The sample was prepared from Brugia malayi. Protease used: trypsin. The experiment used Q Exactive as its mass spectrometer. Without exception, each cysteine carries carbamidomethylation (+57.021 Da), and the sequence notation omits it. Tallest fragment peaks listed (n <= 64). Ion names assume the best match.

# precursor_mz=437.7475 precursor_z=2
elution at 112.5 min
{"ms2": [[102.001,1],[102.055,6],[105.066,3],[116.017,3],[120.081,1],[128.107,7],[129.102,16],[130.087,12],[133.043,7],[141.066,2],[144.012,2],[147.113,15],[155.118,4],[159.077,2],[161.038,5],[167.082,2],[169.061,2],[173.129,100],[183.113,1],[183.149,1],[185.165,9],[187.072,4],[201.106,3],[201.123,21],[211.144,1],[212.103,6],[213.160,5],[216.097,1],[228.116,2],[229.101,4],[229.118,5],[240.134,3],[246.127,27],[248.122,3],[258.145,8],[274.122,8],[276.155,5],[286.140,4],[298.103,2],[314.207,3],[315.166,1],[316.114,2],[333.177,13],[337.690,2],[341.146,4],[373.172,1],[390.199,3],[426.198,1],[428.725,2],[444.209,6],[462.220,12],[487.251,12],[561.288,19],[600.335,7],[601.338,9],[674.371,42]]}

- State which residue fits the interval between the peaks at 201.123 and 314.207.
  Difference 113.084, in line with leucine or isoleucine (L/I) (residue mass 113.084).

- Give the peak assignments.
  147.113 [y1], 276.155 [y2], 333.177 [y3], 462.220 [y4], 561.288 [y5], 674.371 [y6], 337.690 [y6++], 201.123 [b2], 314.207 [b3], 129.102 [y1-H2O], 130.087 [y1-NH3], 258.145 [y2-H2O], 315.166 [y3-H2O], 444.209 [y4-H2O], 183.113 [b2-H2O], 173.129 [a2], 159.077 [internal EG-CO], 169.061 [internal EG-H2O], 185.165 [internal IV-CO], 187.072 [internal EG], 213.160 [internal IV], 229.118 [internal VE], 286.140 [internal VEG], 298.103 [internal EGE-H2O], 316.114 [internal EGE], 102.055 [immonium E]

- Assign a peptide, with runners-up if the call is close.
  SIIVEGEK (confidence 0.99)

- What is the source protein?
  peptidylprolyl isomerase (FKBP59, Q86M29), residues 137 to 144; number of other genes with the same peptide: 1.

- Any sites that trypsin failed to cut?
  It has none.

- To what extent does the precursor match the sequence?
  Calculation gives m/z 437.7477, hence an error of -0.3 ppm.